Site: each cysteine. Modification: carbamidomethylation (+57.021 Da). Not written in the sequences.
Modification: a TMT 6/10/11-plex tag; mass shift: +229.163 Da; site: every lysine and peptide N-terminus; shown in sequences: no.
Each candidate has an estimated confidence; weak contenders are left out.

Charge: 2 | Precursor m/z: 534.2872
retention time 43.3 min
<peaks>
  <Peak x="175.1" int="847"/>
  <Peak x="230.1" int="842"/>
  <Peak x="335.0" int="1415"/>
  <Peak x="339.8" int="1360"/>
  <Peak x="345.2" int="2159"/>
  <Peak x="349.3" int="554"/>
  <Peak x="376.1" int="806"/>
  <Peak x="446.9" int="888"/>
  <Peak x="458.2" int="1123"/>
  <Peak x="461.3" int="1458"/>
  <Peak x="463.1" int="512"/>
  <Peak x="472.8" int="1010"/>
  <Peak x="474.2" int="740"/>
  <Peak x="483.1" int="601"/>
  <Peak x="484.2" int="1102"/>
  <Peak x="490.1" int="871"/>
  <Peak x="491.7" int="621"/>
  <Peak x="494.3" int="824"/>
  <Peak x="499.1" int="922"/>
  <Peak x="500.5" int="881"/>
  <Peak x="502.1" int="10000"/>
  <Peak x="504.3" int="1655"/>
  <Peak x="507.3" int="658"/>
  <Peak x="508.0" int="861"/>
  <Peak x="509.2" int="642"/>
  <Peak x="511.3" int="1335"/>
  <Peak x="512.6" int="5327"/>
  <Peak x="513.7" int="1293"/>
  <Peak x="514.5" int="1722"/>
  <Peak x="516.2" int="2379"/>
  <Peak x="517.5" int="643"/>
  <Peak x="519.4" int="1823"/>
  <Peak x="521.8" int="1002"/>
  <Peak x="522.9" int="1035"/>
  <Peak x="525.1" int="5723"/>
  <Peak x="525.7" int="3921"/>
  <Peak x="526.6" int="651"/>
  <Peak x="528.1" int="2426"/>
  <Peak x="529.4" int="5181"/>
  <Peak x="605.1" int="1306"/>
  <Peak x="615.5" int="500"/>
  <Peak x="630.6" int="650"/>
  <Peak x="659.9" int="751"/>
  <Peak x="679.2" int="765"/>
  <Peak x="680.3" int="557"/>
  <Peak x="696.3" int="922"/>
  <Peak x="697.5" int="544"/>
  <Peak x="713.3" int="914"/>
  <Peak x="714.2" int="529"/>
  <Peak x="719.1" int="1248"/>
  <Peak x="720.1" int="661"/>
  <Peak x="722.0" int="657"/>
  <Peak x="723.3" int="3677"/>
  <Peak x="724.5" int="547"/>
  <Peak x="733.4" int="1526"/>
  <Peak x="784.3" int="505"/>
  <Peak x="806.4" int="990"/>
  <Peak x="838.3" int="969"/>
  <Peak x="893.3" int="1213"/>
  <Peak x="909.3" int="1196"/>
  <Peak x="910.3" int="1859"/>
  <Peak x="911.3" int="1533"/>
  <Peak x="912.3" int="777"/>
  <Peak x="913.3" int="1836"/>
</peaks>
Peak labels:
175.1  y1
345.2  b1
349.3  y3
458.2  b2
463.1  y4
525.1  precursor-H2O++
605.1  b3
719.1  b4
720.1  b4 M+1
723.3  y6
806.4  b5
893.3  b6
Sequence: DLFNSSR - 98%
Molecular formula: C43[13C]4H75N12[15N]O15
Calculated mass: 1066.5610 Da
Intensity explained: 21%
Cleavages seen: 6 of 6
Order not shown by the fragments: none

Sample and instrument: Species listed for the study: Homo sapiens and Mus musculus. Experimental condition: material: hippocampus; tmt channels: Ubqln2 knockout and wild type littermates mixed; method: TMT10-plex SPS-MS3, Orbitrap Fusion; fraction: 9. Digestion protease: trypsin. Fragmentation | CID. Fragments were measured at unit resolution, so match them within 0.5 m/z.